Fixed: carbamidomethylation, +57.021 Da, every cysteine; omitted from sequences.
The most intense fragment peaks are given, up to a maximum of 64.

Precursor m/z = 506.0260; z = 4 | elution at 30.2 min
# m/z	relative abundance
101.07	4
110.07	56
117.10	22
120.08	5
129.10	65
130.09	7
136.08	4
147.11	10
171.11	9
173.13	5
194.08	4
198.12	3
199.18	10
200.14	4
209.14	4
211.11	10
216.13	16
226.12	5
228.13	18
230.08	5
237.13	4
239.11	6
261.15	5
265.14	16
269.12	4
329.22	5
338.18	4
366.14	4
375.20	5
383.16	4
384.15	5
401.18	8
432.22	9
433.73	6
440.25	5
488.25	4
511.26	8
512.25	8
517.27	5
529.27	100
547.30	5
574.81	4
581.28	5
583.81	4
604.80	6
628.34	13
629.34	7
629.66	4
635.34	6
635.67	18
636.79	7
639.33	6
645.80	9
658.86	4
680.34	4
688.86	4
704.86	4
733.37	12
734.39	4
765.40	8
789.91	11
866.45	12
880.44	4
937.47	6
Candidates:
1. VQSKIGSLDNITHVPGGGNK | 99%
Modifications: none; Monoisotopic mass: 2020.0702 Da; Error: +2.3 ppm; Backbone bonds with an ion: 14 of 19; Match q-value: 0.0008; Species: Homo sapiens; Precursor neutral mass: 2020.075 Da; Order taken from the database: V1-Q2, S3-K4, S7-L8, N10-I11
Fragment ions: y6 529.27, y1-H2O 129.10, imm(H) 110.07, b2 228.13, internal SK 216.13, y6^2+ 265.14, y7 628.34, y15^2+ 733.37, y9 866.45, y16^2+ 789.91, b2-NH3 211.11, y1 147.11, y5 432.22, internal IG 171.11, y8 765.40, y1-NH3 130.09, y9^2+ 433.73, y12^2+ 604.80, internal TH 239.11, y11^2+ 547.30, internal DN 230.08, y4 375.20, y2 261.15, internal SKI 329.22, internal HV 237.13, a2 200.14, b13-NH3^2+ 688.86, internal THV 338.18, internal PGGG 269.12, internal HV-CO 209.14, y14^2+ 704.86, imm(Q) 101.07, internal SK-H2O 198.12

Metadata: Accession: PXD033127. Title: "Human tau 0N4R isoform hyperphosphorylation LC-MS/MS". The sample derives from Homo sapiens. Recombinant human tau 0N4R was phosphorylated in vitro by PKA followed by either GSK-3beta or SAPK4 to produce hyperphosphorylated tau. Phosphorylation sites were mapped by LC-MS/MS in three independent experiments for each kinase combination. Sample details: material: recombinant tau 0N4R protein; genotype: wild type tau; treatment: PKA then SAPK4 phosphorylation. The peptides come from proteins digested with trypsin. The measurements were made on Q Exactive.